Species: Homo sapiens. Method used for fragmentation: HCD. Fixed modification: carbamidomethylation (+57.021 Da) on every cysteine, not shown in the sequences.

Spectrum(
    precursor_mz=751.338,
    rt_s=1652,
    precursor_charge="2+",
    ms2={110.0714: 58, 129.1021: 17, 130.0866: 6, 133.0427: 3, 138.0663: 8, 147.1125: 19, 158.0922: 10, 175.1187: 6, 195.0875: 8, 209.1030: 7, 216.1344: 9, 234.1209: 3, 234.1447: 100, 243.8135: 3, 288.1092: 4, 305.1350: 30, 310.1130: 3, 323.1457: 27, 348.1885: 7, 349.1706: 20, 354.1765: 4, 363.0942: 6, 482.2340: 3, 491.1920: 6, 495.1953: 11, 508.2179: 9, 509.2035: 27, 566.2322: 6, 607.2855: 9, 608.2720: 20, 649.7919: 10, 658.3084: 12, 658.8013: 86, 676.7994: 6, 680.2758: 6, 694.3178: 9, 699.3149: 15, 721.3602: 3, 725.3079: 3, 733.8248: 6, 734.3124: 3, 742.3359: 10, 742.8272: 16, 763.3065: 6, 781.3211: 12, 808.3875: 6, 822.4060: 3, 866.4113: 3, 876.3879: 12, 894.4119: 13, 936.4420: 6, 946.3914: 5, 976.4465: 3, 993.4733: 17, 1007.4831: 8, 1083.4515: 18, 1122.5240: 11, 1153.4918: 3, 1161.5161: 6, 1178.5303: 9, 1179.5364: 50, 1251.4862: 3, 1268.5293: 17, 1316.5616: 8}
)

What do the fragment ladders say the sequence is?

The precursor m/z of 751.338 at charge 2+ translates to a neutral mass of 1500.661 Da.

The y series is read from the C-terminus and starts from water plus a proton (19.018):
y1 147.1125: +128.0947 = K
y2 234.1447: +87.0322 = S
y3 349.1706: +115.0259 = perhaps D
y4 509.2035: +160.0329 = C(+57.02)
y5 608.2720: +99.0685 = V
y6 721.3602: +113.0882 = L/I
y7 822.4060: +101.0458 = T
y8 936.4420: +114.0360 = N
y9 1007.4831: +71.0411 = A
y10 1122.5240: +115.0409 = D
y11 1179.5364: +57.0124 = G
Between the last y ion and the whole peptide (MH+): 322.13 = a stretch that the mass alone does not identify

b series, read from the N-terminus, beginning at a proton (1.007):
b(n) 323.1457: +322.1384 = a stretch that the mass alone does not identify
b(n) 495.1953: +172.0496 = perhaps D + G (order unknown)
b(n) 566.2322: +71.0369 = A
b(n) 680.2758: +114.0436 = N
b(n) 781.3211: +101.0453 = T
b(n) 894.4119: +113.0908 = L/I
b(n) 993.4733: +99.0614 = V
b(n) 1153.4918: +160.0185 = C(+57.02)
b(n) 1268.5293: +115.0375 = perhaps D
Interval from the last b ion to the full peptide (MH+ less H2O): 215.13 = perhaps K + S (order unknown)

Partial sequence: [322.1384 Da]GDANTLVC[115.0375 Da]SK. Each L may be isoleucine.

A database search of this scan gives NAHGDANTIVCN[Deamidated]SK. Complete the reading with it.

322.1384 = NAH (calculated 322.139)
115.0375 = N[Deamidated] (calculated 115.027)
The peptide's calculated mass is 1500.663 Da.

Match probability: 0.99
Fragment annotation:
- immonium H, 110.0714
- y1-H2O, 129.1021
- y1-NH3, 130.0866
- immonium C(cam), 133.0427
- y1, 147.1125
- a2, 158.0922
- int(HG), 195.0875
- int(AH), 209.1030
- y2-H2O, 216.1344
- y2, 234.1447
- b3-H2O, 305.1350
- int(HGD), 310.1130
- b3, 323.1457
- y3, 349.1706
- int(CN[Deamidated]S), 363.0942
- y4-H2O, 491.1920
- b5, 495.1953
- y4, 509.2035
- b6, 566.2322
- y5, 608.2720
- y12-H2O++, 649.7919
- y12++, 658.8013
- b7, 680.2758
- y13++, 694.3178
- y6, 721.3602
- prec-H2O++, 742.3359
- prec-NH3++, 742.8272
- b8-H2O, 763.3065
- b8, 781.3211
- y7, 822.4060
- a9, 866.4113
- b9-H2O, 876.3879
- b9, 894.4119
- y8, 936.4420
- b10-NH3, 976.4465
- b10, 993.4733
- y9, 1007.4831
- y10, 1122.5240
- b11, 1153.4918
- y11-H2O, 1161.5161
- y11, 1179.5364
- b12-NH3, 1251.4862
- b12, 1268.5293